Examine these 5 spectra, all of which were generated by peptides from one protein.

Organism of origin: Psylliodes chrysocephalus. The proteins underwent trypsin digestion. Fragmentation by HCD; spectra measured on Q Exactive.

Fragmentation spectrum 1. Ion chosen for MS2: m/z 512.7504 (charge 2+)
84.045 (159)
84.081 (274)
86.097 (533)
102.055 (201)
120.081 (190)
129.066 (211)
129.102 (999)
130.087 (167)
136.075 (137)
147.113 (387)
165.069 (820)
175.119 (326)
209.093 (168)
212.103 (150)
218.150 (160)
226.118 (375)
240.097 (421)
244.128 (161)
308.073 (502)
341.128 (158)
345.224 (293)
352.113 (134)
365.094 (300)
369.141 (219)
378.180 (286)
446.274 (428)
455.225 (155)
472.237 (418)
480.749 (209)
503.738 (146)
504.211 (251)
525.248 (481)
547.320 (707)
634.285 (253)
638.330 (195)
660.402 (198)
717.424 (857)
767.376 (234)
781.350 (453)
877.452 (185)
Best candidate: M[Oxidation]C[Carbamidomethyl]GLTTGLR (99%)
Peak assignments: y1 at 175.119, y3 at 345.224, y4 at 446.274, y5 at 547.320, y6 at 660.402, y7 at 717.424, y8 at 877.452, b2 at 308.073, b3 at 365.094, p-CH4SO++ at 480.749, p-H2O++ at 503.738, immonium L/I at 86.097
Probably mixed in: EQEIFC[Carbamidomethyl]AK, charge 2, m/z 512.74; its peaks: y1 at 147.113, y2 at 218.150, y3 at 378.180, y4 at 525.248, y5 at 638.330, y6 at 767.376

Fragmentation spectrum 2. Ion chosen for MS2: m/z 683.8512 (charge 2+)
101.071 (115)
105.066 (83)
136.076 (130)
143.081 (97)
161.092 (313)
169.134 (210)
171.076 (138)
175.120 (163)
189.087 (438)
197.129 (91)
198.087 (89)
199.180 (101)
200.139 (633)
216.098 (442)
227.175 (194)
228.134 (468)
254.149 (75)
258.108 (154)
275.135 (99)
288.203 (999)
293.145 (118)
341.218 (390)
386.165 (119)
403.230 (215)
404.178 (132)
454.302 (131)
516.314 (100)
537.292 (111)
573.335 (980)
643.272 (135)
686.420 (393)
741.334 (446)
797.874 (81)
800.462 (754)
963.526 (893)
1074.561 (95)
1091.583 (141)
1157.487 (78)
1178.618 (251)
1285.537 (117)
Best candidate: TSSQYNLGLDLR (99%)
Peak assignments: y1 at 175.120, y2 at 288.203, y3 at 403.230, y4 at 516.314, y5 at 573.335, y6 at 686.420, y7 at 800.462, y8 at 963.526, y9 at 1091.583, y10 at 1178.618, b2 at 189.087, b4 at 404.178, y9-NH3 at 1074.561, y9-H2O++ at 537.292, b2-H2O at 171.076, b3-H2O at 258.108, b4-H2O at 386.165, a2 at 161.092, int SQ-H2O at 198.087, int NL-CO at 200.139, int SQ at 216.098, int NL at 228.134, immonium Q at 101.071, immonium Y at 136.076

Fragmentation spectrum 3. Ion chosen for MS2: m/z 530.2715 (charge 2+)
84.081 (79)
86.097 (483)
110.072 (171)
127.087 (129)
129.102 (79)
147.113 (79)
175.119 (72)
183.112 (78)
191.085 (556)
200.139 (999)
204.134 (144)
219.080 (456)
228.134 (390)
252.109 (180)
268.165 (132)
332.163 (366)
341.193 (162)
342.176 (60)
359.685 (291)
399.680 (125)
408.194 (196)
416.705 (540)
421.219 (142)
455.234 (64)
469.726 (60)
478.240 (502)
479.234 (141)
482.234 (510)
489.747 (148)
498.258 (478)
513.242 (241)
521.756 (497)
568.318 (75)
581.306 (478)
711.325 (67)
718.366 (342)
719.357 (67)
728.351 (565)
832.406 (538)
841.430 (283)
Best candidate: NINHVSYGR (99%)
Peak assignments: y1 at 175.119, y4 at 482.234, y5 at 581.306, y6 at 718.366, y6++ at 359.685, y7 at 832.406, y7++ at 416.705, b2 at 228.134, b3 at 342.176, b4 at 479.234, y7-NH3++ at 408.194, a2 at 200.139, p-NH3++ at 521.756, int NH at 252.109, immonium L/I at 86.097, immonium H at 110.072
Probably mixed in: M[Oxidation]AIC[Carbamidomethyl]INHGK, charge 2, m/z 530.26; its peaks: y1 at 147.113, y2 at 204.134, b2 at 219.080, b3 at 332.163, y3 at 341.193, y4 at 455.234, y5 at 568.318, y6 at 728.351, y7 at 841.430

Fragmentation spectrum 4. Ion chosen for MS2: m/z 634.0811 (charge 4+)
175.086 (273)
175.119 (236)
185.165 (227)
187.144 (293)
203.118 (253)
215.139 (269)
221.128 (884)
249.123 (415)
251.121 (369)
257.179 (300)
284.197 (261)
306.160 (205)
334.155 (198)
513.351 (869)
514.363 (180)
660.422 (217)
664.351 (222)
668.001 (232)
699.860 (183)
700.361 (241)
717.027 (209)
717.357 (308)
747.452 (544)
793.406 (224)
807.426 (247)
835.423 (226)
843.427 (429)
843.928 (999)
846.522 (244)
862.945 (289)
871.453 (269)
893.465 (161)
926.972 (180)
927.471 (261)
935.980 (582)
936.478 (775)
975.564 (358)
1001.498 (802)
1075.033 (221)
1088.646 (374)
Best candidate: GILTFMEQC[Carbamidomethyl]DHIIEVSFPIKR (99%)
Peak assignments: y1 at 175.119, y4 at 513.351, y4++ at 257.179, y5 at 660.422, y6 at 747.452, y7 at 846.522, y8 at 975.564, y9 at 1088.646, y13++ at 807.426, y14++ at 871.453, y15++ at 935.980, y16++ at 1001.498, y16+++ at 668.001, y17++ at 1075.033, y17+++ at 717.027, b3 at 284.197, y14-NH3++ at 862.945, y15-H2O++ at 926.972, y15-NH3++ at 927.471, int LT-CO at 187.144, int LT at 215.139, int TF-CO at 221.128, int TF at 249.123, y17+++ 13C at 717.357, y15++ 13C at 936.478

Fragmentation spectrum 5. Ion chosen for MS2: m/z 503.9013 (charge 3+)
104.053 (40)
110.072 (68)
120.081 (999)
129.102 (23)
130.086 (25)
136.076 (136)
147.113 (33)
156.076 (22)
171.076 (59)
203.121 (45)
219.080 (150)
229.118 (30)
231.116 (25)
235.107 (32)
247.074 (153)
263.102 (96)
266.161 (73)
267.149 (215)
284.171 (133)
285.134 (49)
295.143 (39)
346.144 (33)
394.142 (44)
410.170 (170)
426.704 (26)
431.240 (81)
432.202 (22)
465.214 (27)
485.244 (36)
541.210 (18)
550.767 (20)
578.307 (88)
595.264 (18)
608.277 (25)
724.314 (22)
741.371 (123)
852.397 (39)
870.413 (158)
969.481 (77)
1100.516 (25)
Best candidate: FFDMVEYFFHK (99%)
Peak assignments: y1 at 147.113, y2 at 284.171, y3 at 431.240, y4 at 578.307, y5 at 741.371, y6 at 870.413, y7 at 969.481, y7++ at 485.244, y8 at 1100.516, y8++ at 550.767, y9++ at 608.277, b2 at 295.143, b3 at 410.170, b4 at 541.210, y1-H2O at 129.102, y1-NH3 at 130.086, y2-H2O at 266.161, y6-H2O at 852.397, y6-H2O++ at 426.704, a2 at 267.149, int MV-CO at 203.121, int DM-CO at 219.080, int VE at 229.118, int MV at 231.116, int FD-CO at 235.107, int DM at 247.074, int FD at 263.102, int FH at 285.134, int DMV at 346.144, int FDM at 394.142, int FFH at 432.202, int YFFH at 595.264, immonium M at 104.053, immonium H at 110.072, immonium F at 120.081, immonium Y at 136.076

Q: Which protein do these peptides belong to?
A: glutamate dehydrogenase [NAD(P)(+)] (PSYICH_LOCUS13718, A0A9P0D849).

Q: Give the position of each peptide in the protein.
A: FFDMVEYFFHK (59-69), GILTFMEQCDHIIEVSFPIKR (101-121), MCGLTTGLR (289-297), NINHVSYGR (442-450), TSSQYNLGLDLR (520-531).

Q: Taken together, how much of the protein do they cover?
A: The protein has 553 residues and they cover 62 of them (11%).